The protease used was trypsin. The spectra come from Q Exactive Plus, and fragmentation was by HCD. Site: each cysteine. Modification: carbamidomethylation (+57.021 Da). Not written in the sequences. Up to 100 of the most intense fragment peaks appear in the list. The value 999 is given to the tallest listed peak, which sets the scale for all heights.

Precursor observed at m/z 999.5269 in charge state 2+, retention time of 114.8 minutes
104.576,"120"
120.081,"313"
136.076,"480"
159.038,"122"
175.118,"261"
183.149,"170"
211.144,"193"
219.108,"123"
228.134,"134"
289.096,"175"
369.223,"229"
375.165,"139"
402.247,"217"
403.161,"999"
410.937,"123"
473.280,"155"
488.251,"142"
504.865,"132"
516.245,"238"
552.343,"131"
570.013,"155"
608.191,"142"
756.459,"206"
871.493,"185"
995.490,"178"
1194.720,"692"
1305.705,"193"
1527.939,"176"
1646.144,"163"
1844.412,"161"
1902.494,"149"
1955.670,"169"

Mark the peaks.
y1 175.118; y3 402.247; y4 473.280; y7 756.459; y8 871.493; y11 1194.720; b3 403.161; b4 516.245; a3 375.165; a4 488.251; int(PL-CO) 183.149; int(PL) 211.144; int(NI) 228.134; int(CQ) 289.096; imm(Y) 136.076

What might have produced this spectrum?
(-17.03)-QQYLCQPLLDAVLANIR, 99%

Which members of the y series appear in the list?
y1, y3, y4, y7, y8 and y11.

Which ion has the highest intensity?
Ion: b3. m/z: 403.161. Corresponds to the first 3 residues (QQY), charge 1+.

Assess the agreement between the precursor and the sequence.
The m/z calculates to 999.5275, so the error is -0.6 ppm.